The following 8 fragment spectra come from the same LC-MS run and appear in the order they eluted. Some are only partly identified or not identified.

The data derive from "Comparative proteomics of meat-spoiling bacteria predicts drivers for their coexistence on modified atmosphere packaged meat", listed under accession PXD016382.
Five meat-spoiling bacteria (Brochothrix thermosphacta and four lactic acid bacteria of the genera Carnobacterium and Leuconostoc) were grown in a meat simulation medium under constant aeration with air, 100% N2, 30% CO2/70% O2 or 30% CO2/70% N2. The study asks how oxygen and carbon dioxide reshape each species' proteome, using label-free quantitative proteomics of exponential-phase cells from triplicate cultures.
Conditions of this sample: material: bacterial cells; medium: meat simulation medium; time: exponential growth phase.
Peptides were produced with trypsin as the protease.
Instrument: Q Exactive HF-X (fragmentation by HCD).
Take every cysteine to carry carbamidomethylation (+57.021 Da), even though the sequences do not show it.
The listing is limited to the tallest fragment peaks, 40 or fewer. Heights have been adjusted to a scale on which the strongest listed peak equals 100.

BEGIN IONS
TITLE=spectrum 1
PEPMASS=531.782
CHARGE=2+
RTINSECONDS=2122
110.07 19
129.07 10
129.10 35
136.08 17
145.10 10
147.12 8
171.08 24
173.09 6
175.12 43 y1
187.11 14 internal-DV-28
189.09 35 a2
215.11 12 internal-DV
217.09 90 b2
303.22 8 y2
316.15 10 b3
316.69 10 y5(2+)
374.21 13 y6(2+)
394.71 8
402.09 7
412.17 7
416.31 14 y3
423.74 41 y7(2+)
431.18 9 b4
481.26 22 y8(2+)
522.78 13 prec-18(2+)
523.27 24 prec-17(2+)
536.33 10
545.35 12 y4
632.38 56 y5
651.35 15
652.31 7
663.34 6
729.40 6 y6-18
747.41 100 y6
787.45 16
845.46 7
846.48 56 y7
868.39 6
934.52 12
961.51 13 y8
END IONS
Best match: TDVDSEIKR [almost certain]
PTMs: none
Molecular formula: C43H75N13O18

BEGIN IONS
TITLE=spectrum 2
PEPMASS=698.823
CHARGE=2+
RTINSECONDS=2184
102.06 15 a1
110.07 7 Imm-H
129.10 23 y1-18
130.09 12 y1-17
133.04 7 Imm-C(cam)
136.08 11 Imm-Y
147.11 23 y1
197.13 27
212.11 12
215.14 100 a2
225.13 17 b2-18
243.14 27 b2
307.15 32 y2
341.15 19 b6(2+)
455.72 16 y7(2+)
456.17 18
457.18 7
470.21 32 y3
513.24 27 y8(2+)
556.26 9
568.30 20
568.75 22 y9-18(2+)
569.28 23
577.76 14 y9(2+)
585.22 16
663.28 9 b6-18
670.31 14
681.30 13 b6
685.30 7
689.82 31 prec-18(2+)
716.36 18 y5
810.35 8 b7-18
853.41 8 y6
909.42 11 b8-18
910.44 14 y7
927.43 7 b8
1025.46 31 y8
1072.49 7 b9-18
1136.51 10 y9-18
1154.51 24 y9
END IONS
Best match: EIEN(+0.98)GHFVYCK [almost certain]
PTMs: deamidation on N4
Molecular formula: C62H89N15O20S
Species: Brochothrix thermosphacta

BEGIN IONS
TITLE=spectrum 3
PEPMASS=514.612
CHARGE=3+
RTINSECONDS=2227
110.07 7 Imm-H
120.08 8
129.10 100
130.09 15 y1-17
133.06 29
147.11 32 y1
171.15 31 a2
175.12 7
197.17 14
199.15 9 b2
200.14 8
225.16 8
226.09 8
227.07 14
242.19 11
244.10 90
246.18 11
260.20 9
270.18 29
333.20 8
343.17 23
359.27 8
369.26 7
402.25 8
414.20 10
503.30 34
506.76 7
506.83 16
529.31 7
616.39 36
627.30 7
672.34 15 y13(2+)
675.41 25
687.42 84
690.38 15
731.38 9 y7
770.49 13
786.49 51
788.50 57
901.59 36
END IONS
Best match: VVSSITSHGPGYLN(-17.03)K [less likely]

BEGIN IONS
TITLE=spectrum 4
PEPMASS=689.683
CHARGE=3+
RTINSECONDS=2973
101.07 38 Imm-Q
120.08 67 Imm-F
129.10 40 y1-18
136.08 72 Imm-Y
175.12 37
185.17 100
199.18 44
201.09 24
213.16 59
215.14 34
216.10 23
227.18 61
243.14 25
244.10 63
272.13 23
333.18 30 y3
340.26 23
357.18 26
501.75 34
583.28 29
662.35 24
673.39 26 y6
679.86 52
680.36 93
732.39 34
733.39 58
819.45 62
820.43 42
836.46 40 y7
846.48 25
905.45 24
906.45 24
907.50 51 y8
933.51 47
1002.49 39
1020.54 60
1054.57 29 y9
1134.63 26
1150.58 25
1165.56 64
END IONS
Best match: M(+15.99)IHGVDSQQFAYNLIGEK picked at isotope +1 [more likely than not]; alternatively MIH(+15.99)GVDSQQFAYNLIGEK picked at isotope +1 [less likely]
Species: Brochothrix thermosphacta

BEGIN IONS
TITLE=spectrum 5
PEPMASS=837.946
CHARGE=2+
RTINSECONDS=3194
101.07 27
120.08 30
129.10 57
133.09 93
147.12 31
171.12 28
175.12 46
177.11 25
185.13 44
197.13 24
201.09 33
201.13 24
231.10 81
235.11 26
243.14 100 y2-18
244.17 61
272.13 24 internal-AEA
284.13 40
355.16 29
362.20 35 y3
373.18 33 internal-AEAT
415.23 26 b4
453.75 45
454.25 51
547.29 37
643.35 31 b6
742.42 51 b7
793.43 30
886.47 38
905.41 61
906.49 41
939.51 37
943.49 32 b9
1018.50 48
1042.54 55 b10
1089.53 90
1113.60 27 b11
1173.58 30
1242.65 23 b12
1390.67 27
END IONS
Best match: ANKTDLVNSVAEATEL [highly likely]
PTMs: none
Molecular formula: C70H119N19O28
Species: Brochothrix thermosphacta

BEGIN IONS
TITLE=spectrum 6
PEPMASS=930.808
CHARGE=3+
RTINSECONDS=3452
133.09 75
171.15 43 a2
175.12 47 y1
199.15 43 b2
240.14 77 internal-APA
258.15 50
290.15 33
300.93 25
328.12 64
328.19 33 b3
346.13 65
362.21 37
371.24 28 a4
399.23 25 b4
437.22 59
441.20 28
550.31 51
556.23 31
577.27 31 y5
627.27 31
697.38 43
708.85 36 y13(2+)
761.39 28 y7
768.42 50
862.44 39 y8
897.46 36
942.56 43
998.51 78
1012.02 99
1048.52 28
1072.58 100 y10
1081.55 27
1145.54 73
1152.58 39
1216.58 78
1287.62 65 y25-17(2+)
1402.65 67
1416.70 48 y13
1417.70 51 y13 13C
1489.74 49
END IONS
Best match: VVEAPAGFEITATSPSCPITAIADESR picked at isotope +1 [highly likely]
PTMs: only the fixed ones
Molecular formula: C120H193N31O43S
Species: Brochothrix thermosphacta

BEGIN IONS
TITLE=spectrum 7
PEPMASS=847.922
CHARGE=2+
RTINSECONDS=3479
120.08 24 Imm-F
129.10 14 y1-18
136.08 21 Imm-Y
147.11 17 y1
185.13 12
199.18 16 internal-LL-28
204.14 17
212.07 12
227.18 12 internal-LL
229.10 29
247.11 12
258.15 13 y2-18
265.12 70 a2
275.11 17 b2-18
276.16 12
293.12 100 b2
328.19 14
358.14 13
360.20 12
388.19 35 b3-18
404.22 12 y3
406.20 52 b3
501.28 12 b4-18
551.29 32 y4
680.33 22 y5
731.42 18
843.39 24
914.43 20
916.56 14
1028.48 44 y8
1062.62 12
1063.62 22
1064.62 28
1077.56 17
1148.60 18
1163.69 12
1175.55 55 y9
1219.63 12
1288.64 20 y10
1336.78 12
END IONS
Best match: EYLLFNAYEFQEK picked at isotope +1 [almost certain]
PTMs: none
Molecular formula: C81H112N16O24
Species: Brochothrix thermosphacta

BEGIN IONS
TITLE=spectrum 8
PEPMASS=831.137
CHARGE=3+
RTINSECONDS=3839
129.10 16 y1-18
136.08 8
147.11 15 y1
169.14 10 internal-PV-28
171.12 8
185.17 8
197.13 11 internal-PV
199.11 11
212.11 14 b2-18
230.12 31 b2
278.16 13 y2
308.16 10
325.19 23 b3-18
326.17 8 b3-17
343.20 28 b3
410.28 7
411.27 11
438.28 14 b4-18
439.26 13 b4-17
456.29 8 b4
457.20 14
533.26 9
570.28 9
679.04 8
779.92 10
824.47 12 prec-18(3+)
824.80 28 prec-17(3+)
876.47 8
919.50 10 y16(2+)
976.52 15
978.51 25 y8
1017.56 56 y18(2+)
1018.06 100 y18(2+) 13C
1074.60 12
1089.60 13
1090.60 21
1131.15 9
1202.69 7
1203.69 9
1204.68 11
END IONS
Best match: QTIIPVLETSLSTKPFEDVLMK picked at isotope +2 [about even]; alternatively QTLIPVLETSLSTKPFEDVLMK picked at isotope +2 [about even]